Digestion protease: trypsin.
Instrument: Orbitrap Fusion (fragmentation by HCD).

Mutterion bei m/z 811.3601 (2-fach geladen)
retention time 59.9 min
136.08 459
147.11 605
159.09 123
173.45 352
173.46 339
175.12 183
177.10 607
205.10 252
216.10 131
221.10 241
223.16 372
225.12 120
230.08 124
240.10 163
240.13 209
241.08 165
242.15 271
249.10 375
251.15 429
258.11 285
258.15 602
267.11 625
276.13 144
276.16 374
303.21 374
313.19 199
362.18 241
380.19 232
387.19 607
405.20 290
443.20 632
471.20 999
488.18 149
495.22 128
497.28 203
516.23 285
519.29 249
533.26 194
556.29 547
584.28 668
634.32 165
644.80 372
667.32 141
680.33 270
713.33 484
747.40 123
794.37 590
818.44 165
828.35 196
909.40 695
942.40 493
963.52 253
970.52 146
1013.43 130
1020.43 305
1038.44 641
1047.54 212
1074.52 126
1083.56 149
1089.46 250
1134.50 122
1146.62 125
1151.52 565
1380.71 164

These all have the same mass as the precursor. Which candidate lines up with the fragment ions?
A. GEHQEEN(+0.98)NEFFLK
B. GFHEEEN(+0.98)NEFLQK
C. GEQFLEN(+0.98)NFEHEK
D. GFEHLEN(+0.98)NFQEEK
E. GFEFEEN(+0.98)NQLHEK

Selected: D, GFEHLEN(+0.98)NFQEEK. Matching the b and y ions to the spectrum gives 1 for A, 4 for B, 2 for C, 17 for D and 4 for E.

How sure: 98%
Fragment matches: y1 = 147.11, a2 = 177.10, b2 = 205.10, int(HL-CO) = 223.16, int(N(+0.98)N) = 230.08, int(QE-H2O) = 240.10, int(EH-H2O) = 249.10, int(HL) = 251.15, int(QE) = 258.11, y2-H2O = 258.15, int(EH) = 267.11, int(FQ) = 276.13, y2 = 276.16, int(EHL-H2O) = 362.18, int(EHL) = 380.19, y3-H2O = 387.19, y3 = 405.20, a4 = 443.20, b4 = 471.20, int(HLEN(+0.98)) = 495.22, y4-NH3 = 516.23, y4 = 533.26, a5 = 556.29, b5 = 584.28, y10²⁺ = 644.80, y5 = 680.33, b6 = 713.33, y6 = 794.37, b7 = 828.35, y7 = 909.40, b8 = 942.40, y8-H2O = 1020.43, y8 = 1038.44, b9 = 1089.46, y9-NH3 = 1134.50, y9 = 1151.52